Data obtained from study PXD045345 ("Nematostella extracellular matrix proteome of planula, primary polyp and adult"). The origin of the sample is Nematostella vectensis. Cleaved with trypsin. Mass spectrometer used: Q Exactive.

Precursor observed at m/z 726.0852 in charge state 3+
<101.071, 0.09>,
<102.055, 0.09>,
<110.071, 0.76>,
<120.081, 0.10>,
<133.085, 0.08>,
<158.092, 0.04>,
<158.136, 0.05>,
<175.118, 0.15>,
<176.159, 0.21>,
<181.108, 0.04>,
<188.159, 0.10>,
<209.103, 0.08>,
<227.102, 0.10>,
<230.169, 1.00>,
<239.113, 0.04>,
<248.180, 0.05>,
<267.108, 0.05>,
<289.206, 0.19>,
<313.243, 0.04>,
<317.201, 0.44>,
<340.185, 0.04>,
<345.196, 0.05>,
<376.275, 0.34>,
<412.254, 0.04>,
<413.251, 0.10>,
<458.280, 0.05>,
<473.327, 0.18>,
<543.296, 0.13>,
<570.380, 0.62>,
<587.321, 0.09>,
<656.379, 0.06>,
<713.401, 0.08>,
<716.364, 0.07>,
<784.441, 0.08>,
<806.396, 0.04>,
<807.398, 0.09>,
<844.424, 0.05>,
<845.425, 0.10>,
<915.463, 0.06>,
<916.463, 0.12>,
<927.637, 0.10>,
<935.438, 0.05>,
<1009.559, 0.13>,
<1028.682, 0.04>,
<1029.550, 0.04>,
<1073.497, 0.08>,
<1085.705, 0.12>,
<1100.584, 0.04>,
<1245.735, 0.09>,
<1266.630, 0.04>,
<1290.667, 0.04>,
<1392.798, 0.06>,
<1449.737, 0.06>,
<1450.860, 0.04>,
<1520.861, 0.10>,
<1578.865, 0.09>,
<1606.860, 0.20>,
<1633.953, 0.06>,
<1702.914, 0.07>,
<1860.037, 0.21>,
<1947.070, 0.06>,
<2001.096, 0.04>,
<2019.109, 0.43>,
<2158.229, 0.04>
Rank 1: [TMT6plex]-SPELGAFC[Carbamidomethyl]GTK[TMT6plex]PPK[TMT6plex]
Confidence in the match: 0.99
Molecular formula: C90[13C]12H165N20[15N]3O26S
Calculated monoisotopic mass: 2175.2330 Da
Error: +0.3 ppm
Explained intensity: 53%
Bonds covered: 12 of 13
Species: Nematostella vectensis
Precursor neutral mass: 2175.234 Da
Ions assigned: y_1 at 376.275, y_2 at 473.327, y_3 at 570.380, y_4 at 927.637, y_5 at 1028.682, y_6 at 1085.705, y_7 at 1245.735, y_8 at 1392.798, y_10 at 1520.861, y_11 at 1633.953, y_13 at 1860.037, b_1 at 317.201, b_3 at 543.296, b_4 at 656.379, b_5 at 713.401, b_6 at 784.441, b_11 at 1606.860, a_1 at 289.206, a_11 at 1578.865, int PEL at 340.185, imm(E) at 102.055, imm(F) at 120.081, intact tag at 230.169